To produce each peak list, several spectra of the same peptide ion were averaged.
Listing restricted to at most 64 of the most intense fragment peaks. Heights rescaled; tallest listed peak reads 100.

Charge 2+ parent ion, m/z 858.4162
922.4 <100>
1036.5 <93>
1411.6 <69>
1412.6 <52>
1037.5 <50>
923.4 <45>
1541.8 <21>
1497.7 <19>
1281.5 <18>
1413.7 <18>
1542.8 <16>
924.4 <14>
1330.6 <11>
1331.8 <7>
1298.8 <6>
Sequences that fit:
* [+304.2054]-MEDLEPFYPDR 0.90
Modified residues: an iTRAQ 8-plex tag on the N-terminus
Bonds covered: 4 of 10
Source protein: Signal recognition particle subunit SRP54, chloroplastic (FFC, P37107)
Residues: 354-364
Protein's organism: Arabidopsis thaliana
Interpreted peaks: [(922.4, "b5"), (923.4, "y7"), (924.4, "y7 iso1"), (1036.5, "y8"), (1037.5, "y8 iso1"), (1541.8, "b10"), (1542.8, "b10 iso1")]

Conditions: Species of origin: Arabidopsis thaliana. Fragmentation | CID. MS2 resolution: low (0.5 m/z tolerance).